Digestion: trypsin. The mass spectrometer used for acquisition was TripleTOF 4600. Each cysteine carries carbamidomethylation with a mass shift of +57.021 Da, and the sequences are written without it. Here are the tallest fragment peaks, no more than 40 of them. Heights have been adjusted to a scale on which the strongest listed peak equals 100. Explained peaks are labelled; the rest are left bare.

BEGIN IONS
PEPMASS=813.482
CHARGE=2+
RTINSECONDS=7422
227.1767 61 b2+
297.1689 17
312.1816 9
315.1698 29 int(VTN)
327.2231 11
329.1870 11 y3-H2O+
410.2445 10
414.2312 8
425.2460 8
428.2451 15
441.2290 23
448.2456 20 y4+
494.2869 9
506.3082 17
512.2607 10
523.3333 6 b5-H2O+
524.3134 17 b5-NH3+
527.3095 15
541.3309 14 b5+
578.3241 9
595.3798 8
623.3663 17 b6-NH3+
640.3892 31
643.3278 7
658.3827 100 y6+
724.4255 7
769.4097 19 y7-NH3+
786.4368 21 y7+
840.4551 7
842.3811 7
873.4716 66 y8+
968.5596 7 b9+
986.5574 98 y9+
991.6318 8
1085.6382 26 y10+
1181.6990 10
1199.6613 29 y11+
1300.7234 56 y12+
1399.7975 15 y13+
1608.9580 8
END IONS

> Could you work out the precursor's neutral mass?
1624.949 Da [(m/z − 1.00728) × 2].

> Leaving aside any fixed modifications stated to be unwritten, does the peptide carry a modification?
No, nothing to report.

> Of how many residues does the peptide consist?
Length: 15 residues.

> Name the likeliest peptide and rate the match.
LLVTNVLSQPLTEAK
P(correct): 0.99

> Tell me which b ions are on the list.
b2, b5 and b9.